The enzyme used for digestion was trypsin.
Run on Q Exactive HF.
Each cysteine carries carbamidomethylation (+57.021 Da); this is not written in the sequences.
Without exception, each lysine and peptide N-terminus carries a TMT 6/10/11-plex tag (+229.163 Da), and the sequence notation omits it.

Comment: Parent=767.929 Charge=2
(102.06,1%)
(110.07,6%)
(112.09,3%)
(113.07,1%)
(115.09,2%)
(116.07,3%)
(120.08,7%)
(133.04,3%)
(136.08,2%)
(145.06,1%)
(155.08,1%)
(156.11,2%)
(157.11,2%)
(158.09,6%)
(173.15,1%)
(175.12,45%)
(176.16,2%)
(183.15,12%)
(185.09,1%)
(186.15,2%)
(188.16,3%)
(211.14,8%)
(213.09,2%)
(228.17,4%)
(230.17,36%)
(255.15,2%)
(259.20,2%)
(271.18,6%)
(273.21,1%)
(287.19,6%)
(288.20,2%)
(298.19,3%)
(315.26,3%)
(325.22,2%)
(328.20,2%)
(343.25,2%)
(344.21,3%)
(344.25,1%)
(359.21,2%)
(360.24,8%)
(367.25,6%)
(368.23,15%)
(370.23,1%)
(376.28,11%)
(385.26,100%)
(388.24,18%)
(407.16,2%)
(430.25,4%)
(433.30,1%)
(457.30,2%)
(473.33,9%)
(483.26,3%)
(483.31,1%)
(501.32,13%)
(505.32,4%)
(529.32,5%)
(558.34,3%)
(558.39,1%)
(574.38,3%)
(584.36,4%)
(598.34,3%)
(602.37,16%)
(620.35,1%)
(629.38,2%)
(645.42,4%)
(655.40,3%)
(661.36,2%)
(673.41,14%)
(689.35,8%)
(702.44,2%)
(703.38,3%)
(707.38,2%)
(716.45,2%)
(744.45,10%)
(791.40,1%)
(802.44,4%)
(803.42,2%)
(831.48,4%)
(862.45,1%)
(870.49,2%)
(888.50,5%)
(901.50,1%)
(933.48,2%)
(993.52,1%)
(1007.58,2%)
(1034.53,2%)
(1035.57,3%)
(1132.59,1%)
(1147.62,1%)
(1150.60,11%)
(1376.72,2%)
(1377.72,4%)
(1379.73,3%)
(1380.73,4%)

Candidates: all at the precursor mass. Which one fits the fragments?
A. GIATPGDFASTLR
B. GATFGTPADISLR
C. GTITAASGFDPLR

Option C. The number of matched b and y ions is 3 for A, 3 for B and 18 for C.

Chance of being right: 99%
What each peak is:
175.12: y1
288.20: y2
385.26: y3
791.40: y7
862.45: y8
933.48: y9
1034.53: y10
1147.62: y11
287.19: b1
388.24: b2
501.32: b3
602.37: b4
673.41: b5
744.45: b6
831.48: b7
888.50: b8
1035.57: b9
1150.60: b10
157.11: y1-H2O
158.09: y1-NH3
271.18: y2-NH3
367.25: y3-H2O
368.23: y3-NH3
483.26: y4-NH3
370.23: b2-H2O
483.31: b3-H2O
584.36: b4-H2O
655.40: b5-H2O
870.49: b8-H2O
1132.59: b10-H2O
259.20: a1
360.24: a2
473.33: a3
574.38: a4
645.42: a5
716.45: a6
1007.58: a9
145.06: int. SG
183.15: int. PL-CO
185.09: int. DP-CO
211.14: int. PL
213.09: int. DP
407.16: int. SGFD
112.09: imm. R-NH3
120.08: imm. F
230.17: tag ion
Looks chimeric with: EAVCIVLSDDTCSDEK/3 at m/z 767.05, with y1 376.28, b2 430.25, y2 505.32, b3 529.32, y3 620.35, b4 689.35, y4 707.38, b5 802.44, b6 901.50